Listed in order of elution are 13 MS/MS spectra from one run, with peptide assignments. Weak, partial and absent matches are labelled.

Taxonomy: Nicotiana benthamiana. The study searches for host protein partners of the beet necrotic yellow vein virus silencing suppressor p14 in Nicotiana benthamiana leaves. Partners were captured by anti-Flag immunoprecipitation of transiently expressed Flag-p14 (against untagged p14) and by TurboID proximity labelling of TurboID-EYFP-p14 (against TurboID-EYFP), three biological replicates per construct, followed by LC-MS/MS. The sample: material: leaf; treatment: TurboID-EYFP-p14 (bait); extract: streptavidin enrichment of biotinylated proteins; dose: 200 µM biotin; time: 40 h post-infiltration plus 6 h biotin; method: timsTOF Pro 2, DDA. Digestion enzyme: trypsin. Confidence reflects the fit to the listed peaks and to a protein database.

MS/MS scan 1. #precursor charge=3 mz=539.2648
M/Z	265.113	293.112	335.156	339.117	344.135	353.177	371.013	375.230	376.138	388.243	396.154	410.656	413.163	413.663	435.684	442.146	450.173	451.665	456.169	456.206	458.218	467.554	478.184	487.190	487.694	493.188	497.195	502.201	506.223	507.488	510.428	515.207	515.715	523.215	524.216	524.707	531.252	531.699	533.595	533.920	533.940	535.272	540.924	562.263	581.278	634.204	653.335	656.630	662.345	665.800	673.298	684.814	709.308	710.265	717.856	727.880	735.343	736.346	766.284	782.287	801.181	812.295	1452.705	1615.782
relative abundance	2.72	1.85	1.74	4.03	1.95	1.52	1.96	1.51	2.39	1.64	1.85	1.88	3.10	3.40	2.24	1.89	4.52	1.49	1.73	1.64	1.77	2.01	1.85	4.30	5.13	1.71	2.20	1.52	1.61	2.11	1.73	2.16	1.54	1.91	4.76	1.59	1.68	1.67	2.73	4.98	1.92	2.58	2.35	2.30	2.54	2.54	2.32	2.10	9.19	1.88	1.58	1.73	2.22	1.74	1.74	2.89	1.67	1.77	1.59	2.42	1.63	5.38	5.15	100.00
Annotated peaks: 265.113 -> a2; 293.112 -> b2; 375.230 -> y3; 533.595 -> p-NH3^3+; 653.335 -> y11-H2O^2+; 662.345 -> y11^2+; 717.856 -> y12-H2O^2+; 735.343 -> b12^2+; 1452.705 -> y12; 1615.782 -> p
Call: YEETEEKKGFLDK [unlikely]
Observed mass: 1614.773 Da

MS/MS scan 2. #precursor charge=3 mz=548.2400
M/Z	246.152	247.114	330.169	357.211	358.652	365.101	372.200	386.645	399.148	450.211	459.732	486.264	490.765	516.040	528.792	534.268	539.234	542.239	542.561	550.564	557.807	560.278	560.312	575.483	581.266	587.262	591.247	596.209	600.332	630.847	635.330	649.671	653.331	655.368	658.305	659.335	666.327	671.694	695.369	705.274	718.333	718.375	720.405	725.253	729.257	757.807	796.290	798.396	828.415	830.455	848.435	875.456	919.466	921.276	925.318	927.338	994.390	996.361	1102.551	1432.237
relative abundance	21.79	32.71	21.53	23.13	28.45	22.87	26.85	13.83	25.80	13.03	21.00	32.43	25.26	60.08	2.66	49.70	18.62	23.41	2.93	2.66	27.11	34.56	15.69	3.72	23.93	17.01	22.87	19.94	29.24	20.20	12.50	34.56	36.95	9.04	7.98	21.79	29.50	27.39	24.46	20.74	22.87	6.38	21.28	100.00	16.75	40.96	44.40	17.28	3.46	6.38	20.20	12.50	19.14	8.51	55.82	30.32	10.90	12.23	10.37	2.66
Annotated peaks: no assignments
Call: no peptide assigned
Observed mass: 1641.698 Da

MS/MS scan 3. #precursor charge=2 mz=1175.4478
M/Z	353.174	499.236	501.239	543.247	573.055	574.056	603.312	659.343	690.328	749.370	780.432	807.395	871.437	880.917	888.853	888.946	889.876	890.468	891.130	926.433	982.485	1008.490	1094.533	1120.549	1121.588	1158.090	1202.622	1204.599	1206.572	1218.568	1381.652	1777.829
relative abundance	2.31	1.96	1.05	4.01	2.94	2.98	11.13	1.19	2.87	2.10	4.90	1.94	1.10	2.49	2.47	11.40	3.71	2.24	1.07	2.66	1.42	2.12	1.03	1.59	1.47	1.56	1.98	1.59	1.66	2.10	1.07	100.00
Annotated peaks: no assignments
Call: unidentified
Observed mass: 2348.881 Da

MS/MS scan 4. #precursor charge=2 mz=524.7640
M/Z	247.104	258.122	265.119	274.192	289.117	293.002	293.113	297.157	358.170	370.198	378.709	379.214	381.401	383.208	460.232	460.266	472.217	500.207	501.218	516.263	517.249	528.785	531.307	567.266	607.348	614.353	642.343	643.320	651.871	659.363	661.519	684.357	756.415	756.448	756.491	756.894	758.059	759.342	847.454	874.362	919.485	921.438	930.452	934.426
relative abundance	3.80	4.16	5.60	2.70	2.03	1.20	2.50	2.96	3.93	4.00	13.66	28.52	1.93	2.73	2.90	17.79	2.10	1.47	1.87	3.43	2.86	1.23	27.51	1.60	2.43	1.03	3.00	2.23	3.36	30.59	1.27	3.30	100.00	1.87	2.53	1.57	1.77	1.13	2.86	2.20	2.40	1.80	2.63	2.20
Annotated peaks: no assignments
Call: unidentified
Observed mass: 1047.513 Da

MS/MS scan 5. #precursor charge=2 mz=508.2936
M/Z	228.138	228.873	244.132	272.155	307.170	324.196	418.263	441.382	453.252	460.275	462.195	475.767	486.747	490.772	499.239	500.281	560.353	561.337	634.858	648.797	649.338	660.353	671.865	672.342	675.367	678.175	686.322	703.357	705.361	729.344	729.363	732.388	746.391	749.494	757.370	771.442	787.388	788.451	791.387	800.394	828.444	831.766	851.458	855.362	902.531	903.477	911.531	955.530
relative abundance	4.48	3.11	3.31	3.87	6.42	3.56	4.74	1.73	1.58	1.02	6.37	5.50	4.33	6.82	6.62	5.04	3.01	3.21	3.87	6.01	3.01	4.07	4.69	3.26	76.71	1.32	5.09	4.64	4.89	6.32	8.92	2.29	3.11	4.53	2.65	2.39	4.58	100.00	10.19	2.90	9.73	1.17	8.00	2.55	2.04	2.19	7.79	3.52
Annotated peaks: no assignments
Call: unassigned
Observed mass: 1014.573 Da

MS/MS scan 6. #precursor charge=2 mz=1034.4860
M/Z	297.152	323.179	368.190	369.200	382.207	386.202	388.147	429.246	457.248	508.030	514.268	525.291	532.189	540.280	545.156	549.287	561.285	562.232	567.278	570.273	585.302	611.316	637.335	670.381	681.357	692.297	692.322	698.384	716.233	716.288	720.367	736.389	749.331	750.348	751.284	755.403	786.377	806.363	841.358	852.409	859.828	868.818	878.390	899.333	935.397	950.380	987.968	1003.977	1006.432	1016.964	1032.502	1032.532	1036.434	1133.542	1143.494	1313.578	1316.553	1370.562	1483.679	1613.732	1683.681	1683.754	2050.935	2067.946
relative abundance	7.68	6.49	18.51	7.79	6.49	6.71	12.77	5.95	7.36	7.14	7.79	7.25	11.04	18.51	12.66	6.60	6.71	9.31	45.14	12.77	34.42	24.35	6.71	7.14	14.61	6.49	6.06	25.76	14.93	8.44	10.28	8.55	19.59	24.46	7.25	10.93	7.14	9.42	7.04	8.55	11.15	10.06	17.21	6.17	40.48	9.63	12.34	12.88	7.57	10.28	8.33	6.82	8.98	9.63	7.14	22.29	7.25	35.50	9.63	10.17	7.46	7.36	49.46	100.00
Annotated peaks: 368.190 -> b4-H2O; 386.202 -> b4; 429.246 -> a5; 457.248 -> b5; 567.278 -> b6-H2O; 585.302 -> b6; 681.357 -> b7-NH3; 698.384 -> b7; 755.403 -> b8; 806.363 -> y15^2+; 852.409 -> b17-H2O^2+; 1313.578 -> y12; 1483.679 -> y14
Call: ANSLAQLGKYTGEGESDEAK [likely]
Observed mass: 2066.957 Da

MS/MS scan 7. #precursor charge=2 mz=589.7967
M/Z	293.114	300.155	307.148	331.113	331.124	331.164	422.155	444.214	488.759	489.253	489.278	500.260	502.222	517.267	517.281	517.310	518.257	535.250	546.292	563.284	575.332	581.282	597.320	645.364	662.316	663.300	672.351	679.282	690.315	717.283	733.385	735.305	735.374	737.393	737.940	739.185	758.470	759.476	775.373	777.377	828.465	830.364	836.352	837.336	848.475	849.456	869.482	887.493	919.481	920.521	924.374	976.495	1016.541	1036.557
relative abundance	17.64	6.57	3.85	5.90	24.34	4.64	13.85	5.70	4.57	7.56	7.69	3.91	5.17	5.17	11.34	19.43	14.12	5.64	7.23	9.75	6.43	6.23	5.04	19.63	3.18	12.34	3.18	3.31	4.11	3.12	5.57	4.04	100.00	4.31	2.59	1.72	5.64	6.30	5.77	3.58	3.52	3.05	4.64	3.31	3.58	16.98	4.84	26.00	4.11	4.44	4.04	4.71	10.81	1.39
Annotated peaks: no assignments
Call: none found
Observed mass: 1177.579 Da

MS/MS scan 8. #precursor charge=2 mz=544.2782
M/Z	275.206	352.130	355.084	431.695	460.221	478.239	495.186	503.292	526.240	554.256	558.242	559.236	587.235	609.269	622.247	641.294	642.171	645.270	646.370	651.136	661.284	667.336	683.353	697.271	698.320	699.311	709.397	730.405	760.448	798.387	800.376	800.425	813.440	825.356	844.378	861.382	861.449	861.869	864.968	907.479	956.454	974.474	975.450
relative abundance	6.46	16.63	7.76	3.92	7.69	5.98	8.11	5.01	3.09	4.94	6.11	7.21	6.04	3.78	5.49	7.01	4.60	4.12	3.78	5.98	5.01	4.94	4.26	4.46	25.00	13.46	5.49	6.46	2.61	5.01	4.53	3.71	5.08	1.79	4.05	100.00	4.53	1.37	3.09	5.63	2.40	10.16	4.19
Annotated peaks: 460.221 -> y4-H2O; 478.239 -> y4; 641.294 -> y5; 698.320 -> y6; 861.382 -> y7; 956.454 -> y8-H2O; 974.474 -> y8
Call: LLYGYMAEK [probable]
Observed mass: 1086.542 Da

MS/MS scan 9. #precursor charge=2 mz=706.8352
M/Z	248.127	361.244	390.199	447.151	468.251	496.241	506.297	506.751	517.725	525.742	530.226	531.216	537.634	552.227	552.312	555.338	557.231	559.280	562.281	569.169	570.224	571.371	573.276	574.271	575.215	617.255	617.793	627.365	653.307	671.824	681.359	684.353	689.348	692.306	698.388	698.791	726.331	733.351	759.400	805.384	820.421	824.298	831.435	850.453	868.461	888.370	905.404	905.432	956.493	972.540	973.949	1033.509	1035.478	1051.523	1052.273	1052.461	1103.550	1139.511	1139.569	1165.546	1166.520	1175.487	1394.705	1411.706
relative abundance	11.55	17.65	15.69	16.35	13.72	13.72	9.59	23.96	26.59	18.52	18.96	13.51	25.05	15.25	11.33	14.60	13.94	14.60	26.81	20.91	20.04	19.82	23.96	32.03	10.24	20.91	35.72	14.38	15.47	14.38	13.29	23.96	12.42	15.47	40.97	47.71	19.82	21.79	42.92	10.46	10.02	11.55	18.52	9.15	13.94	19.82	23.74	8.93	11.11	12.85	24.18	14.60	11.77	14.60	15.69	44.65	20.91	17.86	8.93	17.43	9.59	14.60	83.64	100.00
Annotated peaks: no assignments
Call: unknown
Observed mass: 1411.656 Da

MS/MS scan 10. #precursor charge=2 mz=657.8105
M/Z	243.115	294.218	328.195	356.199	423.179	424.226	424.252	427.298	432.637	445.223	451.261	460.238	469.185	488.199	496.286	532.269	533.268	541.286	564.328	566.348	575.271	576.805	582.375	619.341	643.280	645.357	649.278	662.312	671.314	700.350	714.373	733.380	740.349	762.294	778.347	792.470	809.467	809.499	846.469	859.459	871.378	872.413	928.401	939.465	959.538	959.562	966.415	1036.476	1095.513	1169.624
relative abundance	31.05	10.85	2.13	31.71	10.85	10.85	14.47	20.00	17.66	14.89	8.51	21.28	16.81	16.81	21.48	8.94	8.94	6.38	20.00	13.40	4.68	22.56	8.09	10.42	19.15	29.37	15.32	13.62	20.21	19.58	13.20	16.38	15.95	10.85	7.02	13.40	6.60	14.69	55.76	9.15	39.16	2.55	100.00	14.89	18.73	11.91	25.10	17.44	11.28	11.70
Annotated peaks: 575.271 -> b6; 740.349 -> y6; 871.378 -> y7; 928.401 -> y8; 1095.513 -> y10-NH3
Call: MAAIGMEEFTSK [possible]
Observed mass: 1313.606 Da

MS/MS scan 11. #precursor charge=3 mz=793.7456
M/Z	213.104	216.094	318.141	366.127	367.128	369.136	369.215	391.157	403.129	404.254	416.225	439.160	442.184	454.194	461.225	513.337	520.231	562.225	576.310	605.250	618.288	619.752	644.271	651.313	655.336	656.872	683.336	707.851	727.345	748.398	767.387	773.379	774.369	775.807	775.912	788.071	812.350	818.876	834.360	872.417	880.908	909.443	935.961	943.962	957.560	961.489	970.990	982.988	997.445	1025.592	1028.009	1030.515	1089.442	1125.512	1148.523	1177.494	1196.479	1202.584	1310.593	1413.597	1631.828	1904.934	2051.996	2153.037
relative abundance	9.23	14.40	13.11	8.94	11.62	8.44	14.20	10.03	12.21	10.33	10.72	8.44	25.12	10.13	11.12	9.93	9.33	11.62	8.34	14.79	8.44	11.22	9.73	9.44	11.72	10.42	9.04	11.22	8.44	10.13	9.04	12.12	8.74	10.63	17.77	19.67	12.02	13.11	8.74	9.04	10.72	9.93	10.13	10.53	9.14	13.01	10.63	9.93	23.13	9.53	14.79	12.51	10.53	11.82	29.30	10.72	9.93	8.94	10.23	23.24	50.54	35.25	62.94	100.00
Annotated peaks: no assignments
Call: unassigned
Observed mass: 2378.215 Da

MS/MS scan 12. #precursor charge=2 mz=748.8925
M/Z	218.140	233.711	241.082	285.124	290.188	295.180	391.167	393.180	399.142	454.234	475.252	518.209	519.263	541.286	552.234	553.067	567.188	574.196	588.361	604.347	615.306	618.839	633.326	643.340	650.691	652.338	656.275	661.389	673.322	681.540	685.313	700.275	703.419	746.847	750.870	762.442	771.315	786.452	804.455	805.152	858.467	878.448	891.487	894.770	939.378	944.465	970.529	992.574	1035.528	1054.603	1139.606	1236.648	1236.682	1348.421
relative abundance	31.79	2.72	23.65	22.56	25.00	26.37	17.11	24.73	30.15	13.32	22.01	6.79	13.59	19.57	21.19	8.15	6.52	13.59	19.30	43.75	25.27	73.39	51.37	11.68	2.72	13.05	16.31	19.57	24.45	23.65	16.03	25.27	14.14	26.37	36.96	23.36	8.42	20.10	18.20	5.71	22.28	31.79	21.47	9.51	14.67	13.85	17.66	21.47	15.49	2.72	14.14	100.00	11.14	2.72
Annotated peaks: 604.347 -> y5; 618.839 -> y11^2+; 633.326 -> int(PFTSTV); 703.419 -> y6; 786.452 -> y7-H2O; 804.455 -> y7; 891.487 -> y8; 1139.606 -> y10; 1236.648 -> y11
Call: M[Oxidation]IPFTSTVSTQIR [probable]
Observed mass: 1495.770 Da

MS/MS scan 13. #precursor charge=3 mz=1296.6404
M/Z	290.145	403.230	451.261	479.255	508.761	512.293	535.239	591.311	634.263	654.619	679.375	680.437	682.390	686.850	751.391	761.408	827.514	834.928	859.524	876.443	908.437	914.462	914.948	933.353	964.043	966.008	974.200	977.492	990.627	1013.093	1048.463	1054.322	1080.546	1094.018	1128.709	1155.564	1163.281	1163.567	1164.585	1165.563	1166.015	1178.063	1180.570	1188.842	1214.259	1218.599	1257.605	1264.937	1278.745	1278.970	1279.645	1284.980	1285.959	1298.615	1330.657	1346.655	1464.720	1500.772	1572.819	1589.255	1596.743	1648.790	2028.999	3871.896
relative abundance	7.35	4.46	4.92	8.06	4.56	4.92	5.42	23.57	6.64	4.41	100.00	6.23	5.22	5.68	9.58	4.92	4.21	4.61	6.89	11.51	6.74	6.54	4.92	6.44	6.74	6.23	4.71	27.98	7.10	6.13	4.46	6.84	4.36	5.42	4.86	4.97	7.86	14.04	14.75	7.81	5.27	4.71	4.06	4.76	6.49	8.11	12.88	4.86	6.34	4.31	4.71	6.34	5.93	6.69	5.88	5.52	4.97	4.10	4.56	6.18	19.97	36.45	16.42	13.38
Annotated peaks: no assignments
Call: none found
Observed mass: 3886.899 Da